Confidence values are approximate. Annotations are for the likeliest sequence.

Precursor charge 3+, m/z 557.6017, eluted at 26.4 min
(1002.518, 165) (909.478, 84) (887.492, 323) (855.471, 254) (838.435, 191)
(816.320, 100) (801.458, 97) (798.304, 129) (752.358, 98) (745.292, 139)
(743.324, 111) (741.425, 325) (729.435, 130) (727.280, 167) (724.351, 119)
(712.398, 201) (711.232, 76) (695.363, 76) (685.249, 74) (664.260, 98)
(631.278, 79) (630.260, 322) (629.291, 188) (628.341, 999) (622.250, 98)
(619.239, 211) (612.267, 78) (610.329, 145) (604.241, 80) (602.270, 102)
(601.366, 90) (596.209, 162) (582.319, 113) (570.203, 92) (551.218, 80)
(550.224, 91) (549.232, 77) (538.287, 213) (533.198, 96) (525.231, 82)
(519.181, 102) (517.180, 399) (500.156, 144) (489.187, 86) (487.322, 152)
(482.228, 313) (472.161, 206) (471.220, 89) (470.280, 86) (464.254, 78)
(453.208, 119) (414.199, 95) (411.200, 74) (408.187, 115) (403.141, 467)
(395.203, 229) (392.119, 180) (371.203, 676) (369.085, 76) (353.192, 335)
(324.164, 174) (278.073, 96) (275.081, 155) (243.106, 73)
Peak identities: 243.11 [int(QN)] | 275.08 [b2] | 324.16 [int(SVH)] | 353.19 [y3-H2O] | 371.20 [y3] | 395.20 [int(ASVH)] | 403.14 [b3] | 411.20 [int(SVHS)] | 414.20 [int(NLDA)] | 470.28 [y4] | 471.22 [int(QNLD)] | 489.19 [a4] | 500.16 [b4-NH3] | 517.18 [b4] | 602.27 [a5] | 610.33 [y6-H2O] | 612.27 [b5-H2O] | 628.34 [y6] | 630.26 [b5] | 727.28 [b6-H2O] | 741.43 [y7] | 745.29 [b6] | 816.32 [b7] | 838.44 [y8-NH3] | 855.47 [y8] | 909.48 [y9-NH3]
Putative IDs:
1) NC(+57.02)QNLDANLASVHSK | 0.99
Elemental formula: C67H111N23O25S; Cleavages seen: 10 of 14
Likely co-fragmented peptide: IDSAQNINIK (2+), giving 487.32 [y4] | 601.37 [y5] | 629.29 [b6] | 887.49 [y8] | 1002.52 [y9]

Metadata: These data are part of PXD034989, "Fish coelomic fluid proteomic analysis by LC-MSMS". The protease here was trypsin. The instrument was timsTOF Pro.